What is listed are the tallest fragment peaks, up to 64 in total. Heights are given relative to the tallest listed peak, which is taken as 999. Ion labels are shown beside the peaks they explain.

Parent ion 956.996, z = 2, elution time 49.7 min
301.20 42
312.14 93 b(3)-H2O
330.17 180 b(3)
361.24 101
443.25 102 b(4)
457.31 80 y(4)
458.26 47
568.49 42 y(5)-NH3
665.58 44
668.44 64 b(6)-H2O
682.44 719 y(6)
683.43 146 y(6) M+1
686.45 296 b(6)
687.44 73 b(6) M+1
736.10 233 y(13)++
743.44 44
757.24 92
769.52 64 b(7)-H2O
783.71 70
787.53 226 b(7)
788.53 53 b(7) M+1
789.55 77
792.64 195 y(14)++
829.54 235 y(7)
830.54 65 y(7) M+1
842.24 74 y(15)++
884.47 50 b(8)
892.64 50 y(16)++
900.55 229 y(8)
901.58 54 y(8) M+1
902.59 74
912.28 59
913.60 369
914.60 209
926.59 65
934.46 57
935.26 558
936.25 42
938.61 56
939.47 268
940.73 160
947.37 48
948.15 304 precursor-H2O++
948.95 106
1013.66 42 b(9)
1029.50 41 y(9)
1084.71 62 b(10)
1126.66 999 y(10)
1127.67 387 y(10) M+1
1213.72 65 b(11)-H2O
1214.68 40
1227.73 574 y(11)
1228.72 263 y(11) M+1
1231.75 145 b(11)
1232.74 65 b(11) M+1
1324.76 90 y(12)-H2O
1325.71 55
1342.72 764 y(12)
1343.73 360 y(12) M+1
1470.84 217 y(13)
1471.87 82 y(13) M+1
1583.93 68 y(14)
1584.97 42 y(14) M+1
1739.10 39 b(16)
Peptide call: (+42.01)-STVLKDTPEAFPQGPQR, almost certain
Modified residues: acetylation on the N-terminus
Explained intensity: 75%
Backbone bonds with an ion: 13 of 16
Precursor neutral mass: 1911.977 Da

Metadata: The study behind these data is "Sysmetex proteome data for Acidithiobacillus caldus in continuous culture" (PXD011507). Species: Acidithiobacillus caldus. Sample conditions: strain: DSM 8584; genome: GCF_000175575.2; setting: axenic continuous culture, 38 °C; medium: Mackintosh basal salt medium with 5 mM potassium tetrathionate, pH 2.0. For digestion, trypsin was used. MS instrument: LTQ Orbitrap Elite | fragmentation: CID. Expect fragment mass errors of up to 0.5 m/z.